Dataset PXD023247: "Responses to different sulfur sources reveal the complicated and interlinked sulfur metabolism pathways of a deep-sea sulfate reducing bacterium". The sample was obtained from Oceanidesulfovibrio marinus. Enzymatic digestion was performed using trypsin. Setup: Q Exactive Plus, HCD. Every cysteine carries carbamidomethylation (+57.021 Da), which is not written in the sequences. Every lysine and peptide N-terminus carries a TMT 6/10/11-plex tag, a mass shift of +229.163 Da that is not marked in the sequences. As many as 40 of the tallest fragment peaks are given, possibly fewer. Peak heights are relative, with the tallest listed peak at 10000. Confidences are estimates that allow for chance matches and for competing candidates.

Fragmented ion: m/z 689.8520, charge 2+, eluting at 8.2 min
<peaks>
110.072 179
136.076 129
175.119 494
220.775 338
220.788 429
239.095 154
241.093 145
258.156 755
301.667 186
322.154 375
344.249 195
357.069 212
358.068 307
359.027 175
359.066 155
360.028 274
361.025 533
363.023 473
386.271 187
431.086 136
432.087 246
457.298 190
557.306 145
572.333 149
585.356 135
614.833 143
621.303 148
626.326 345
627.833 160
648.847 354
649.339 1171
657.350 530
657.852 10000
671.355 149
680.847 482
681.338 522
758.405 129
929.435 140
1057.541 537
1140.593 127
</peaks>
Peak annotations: 175.119 -> y1 +R; 322.154 -> y2 +M(ox); 621.303 -> y5 +GLE; 386.271 -> b1 +R; 572.333 -> b3 +GE; 758.405 -> b5 +GE; 1057.541 -> b8 +GLE; 258.156 -> y2-CH4SO; 557.306 -> y5-CH4SO; 929.435 -> y9-CH4SO; 657.852 -> parent-CH4SO 2+; 680.847 -> parent-H2O 2+; 681.338 -> parent-NH3 2+
ID: RGEGEGLEM(ox)R (highly likely)
Elemental formula: C52[13C]4H96N17[15N]O20S; Calculated monoisotopic mass: 1377.6874 Da; Mass error: +1.5 ppm; Explained intensity: 65%; Cleavages seen: 5 of 9; Neutral mass: 1377.689 Da; Order taken from the database: G2-E3, G4-E5, G6-E8